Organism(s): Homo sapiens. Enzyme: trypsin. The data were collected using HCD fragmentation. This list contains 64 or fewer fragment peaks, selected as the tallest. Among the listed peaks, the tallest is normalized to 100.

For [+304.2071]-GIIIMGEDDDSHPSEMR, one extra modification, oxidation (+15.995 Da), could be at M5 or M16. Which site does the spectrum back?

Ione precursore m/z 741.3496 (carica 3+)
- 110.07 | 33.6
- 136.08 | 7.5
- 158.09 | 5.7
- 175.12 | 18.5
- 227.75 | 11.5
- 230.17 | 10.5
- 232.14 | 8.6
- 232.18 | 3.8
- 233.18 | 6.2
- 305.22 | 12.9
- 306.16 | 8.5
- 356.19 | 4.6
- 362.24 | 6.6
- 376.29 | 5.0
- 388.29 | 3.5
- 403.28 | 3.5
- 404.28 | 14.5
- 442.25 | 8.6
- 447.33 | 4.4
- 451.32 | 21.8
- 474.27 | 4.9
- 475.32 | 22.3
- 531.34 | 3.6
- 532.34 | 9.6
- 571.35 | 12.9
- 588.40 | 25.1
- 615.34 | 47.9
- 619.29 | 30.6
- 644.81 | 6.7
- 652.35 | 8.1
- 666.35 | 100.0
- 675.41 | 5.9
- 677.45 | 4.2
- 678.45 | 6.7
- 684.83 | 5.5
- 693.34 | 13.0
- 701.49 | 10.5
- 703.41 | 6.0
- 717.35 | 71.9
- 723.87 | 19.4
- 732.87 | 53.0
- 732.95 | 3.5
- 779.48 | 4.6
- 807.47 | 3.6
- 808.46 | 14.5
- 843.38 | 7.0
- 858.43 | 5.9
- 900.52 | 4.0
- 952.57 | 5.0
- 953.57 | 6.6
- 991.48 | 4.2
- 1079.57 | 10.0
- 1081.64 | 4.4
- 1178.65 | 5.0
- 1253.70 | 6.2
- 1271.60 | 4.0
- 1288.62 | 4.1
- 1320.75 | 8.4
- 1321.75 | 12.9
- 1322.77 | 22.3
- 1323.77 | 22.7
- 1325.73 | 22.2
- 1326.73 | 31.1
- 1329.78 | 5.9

Modified at M5: [+304.2071]-GIIIM[+15.9949]GEDDDSHPSEMR. Placement on M5 fits y2 at 306.16, y5 at 619.29 and y7 at 843.38; placement on M16 does not.

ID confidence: 99%
Interpreted peaks: 175.12 y1, 306.16 y2, 619.29 y5, 843.38 y7, 362.24 b1, 475.32 b2, 588.40 b3, 701.49 b4, 158.09 y1-NH3, 447.33 a2, 110.07 Imm-H, 305.22 tag ion